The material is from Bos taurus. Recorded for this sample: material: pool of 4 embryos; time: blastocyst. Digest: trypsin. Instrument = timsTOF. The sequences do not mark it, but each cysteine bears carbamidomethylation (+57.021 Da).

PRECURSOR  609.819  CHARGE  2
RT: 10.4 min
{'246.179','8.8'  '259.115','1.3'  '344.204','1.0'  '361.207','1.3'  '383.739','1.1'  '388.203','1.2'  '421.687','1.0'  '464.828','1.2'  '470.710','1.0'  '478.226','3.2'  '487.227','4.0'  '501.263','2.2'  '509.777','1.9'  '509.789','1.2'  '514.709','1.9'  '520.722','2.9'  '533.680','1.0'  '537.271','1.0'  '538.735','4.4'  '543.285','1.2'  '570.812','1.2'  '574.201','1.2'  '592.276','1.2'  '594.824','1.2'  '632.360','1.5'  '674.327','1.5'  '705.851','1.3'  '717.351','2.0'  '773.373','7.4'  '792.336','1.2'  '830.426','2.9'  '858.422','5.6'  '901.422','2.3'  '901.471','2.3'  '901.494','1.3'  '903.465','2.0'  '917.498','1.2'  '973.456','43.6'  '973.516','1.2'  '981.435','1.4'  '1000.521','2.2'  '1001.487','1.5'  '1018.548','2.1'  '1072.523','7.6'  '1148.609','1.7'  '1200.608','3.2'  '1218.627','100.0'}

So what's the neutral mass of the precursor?
Take the m/z, subtract 1.00728, multiply what remains by 2, and you get 1217.623 Da.

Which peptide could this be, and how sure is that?
AETERSALDVK - high

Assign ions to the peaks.
246.179 -> y2 | 361.207 -> y3 | 478.226 -> b9-H2O^2 | 487.227 -> b9^2 | 501.263 -> y9-NH3^2 | 509.777 -> y9^2 | 632.360 -> y6 | 858.422 -> b8 | 917.498 -> y8 | 973.456 -> b9 | 1018.548 -> y9 | 1072.523 -> b10 | 1218.627 -> precursor

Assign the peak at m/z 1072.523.
The peak at m/z 1072.523 is b10: the first 10 residues (AETERSALDV), charge 1+.

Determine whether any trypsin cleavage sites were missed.
Yes, 1: after R5.